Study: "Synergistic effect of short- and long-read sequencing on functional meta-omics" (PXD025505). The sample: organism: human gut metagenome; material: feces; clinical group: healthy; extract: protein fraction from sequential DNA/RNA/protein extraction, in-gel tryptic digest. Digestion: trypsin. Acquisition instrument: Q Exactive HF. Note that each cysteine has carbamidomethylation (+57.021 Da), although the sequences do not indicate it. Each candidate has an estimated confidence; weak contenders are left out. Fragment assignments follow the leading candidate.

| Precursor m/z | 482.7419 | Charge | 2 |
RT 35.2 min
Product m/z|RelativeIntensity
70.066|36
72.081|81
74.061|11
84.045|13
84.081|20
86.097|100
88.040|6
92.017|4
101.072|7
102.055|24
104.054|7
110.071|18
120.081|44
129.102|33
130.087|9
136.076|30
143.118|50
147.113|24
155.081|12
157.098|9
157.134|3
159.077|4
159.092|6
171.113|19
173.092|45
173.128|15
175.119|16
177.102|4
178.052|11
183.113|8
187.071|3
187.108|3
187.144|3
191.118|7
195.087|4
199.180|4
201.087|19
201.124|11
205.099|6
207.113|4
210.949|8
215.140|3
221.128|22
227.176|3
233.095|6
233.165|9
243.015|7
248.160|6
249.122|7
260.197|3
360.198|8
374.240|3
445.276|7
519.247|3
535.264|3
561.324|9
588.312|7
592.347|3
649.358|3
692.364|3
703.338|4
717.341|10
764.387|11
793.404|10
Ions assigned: y1+ +K (147.113) | y2+ +L (260.197) | y3+ +N (374.240) | y4+ +A (445.276) | y5+ +F (592.347) | y7+ +DG (764.387) | b2+ +AE (201.087) | y1-H2O+ (129.102) | y1-NH3+ (130.087) | a2+ (173.092) | imm. E-H2O (84.045) | imm. K-NH3 (84.081) | imm. L/I (86.097) | imm. D (88.040) | imm. E (102.055) | imm. F (120.081)
Interpretation: AEDGFANLK
Conf.: very high
Molecular formula: C42H65N11O15 | Calculated monoisotopic mass: 963.4662 Da | Bond coverage: 6 of 8 | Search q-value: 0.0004 | Neutral mass: 963.469 Da | Order not fixed by the main ion series: A1-E2, D3-G4